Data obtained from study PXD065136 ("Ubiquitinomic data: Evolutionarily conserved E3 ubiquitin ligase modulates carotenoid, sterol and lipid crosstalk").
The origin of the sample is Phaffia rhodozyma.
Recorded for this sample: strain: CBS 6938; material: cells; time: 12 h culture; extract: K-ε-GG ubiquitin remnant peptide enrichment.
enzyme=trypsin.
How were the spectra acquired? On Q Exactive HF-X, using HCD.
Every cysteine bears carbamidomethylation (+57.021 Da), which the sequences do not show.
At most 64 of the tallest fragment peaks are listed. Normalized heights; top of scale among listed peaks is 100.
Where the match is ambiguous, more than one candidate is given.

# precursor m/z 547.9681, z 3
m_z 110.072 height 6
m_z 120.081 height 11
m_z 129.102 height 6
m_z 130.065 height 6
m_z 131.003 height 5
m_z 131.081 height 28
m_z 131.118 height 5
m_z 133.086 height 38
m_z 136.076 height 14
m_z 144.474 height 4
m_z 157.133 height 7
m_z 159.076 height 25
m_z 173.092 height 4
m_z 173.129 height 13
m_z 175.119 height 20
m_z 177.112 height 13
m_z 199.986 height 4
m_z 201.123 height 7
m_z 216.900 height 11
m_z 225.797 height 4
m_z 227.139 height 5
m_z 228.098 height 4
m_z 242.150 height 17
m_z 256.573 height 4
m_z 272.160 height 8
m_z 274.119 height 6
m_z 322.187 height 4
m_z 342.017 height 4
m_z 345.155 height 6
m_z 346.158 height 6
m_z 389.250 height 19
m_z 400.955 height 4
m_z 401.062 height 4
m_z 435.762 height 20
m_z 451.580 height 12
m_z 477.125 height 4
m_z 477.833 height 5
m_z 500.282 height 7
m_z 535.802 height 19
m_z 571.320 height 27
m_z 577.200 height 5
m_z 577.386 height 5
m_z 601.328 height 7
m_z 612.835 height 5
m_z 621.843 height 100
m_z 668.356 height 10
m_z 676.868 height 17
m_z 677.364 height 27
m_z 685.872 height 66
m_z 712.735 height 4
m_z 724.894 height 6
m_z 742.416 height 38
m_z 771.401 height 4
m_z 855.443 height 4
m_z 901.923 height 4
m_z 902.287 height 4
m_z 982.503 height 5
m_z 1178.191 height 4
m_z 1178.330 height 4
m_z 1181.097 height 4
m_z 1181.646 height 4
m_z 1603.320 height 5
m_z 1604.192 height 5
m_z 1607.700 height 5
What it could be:
  SALQTAAELRPDLTR	almost certain, 99%
PTMs: none | Calculated mass: 1640.8846 Da | Mass error: -1.3 ppm | Share of listed intensity explained: 60% | Bonds covered: 10 of 14 | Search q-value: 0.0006 | From protein: Mitochondrial carnitine-acylcarnitine carrier protein (A0A0F7SNE4) | Position in protein: 271-285 | Observed mass: 1640.882 Da
Fragment assignments:
131.081: a2
159.076: b2
173.092: int TA
175.119: y1
242.150: int LQ
272.160: b3
389.250: y3
435.762: y7^2
500.282: y8^2
535.802: y9^2
571.320: y10^2
601.328: y5
612.835: y11-H2O^2
621.843: y11^2
676.868: y12-H2O^2
677.364: y12-NH3^2
685.872: y12^2
742.416: y13^2